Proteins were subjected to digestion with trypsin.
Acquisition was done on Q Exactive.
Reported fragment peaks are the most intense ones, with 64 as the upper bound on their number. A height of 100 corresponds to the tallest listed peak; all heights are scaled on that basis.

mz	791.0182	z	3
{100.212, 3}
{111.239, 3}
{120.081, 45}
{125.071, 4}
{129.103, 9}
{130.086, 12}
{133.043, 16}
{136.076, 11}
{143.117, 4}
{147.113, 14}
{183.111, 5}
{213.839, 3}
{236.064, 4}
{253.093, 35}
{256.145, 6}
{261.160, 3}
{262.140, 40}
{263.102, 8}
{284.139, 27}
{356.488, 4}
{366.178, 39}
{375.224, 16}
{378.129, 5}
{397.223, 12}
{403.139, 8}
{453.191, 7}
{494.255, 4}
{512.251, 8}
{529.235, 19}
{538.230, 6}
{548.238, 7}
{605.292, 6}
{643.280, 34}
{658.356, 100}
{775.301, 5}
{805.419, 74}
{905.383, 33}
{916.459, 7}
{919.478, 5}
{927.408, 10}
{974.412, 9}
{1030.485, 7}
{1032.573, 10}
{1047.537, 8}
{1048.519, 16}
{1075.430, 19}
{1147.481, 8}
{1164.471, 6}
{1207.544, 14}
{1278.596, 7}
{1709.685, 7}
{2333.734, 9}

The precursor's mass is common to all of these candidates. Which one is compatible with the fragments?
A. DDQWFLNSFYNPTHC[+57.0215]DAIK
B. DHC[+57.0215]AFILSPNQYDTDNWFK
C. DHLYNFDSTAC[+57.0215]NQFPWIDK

It's C: DHLYNFDSTAC[+57.0215]NQFPWIDK. The number of matched b and y ions is 1 for A, 2 for B and 14 for C.

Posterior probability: 99%
Fragment annotation: y1 at 147.113 | y2 at 262.140 | y3 at 375.224 | y5 at 658.356 | y6 at 805.419 | y8 at 1047.537 | y9 at 1207.544 | y10 at 1278.596 | b2 at 253.093 | b3 at 366.178 | b4 at 529.235 | b5 at 643.280 | b7 at 905.383 | b7^2+ at 453.191 | y1-18 at 129.103 | y1-17 at 130.086 | y7-17 at 916.459 | y8-17 at 1030.485 | b8-18 at 974.412 | b9-18 at 1075.430 | b9-18^2+ at 538.230 | b10-17 at 1147.481 | b13-17^2+ at 775.301 | int PW-28 at 256.145 | int FD at 263.102 | int PW at 284.139 | int PWI at 397.223 | int C[+57.0215]NQ at 403.139 | int PWID at 512.251 | immonium F at 120.081 | immonium C(cam) at 133.043 | immonium Y at 136.076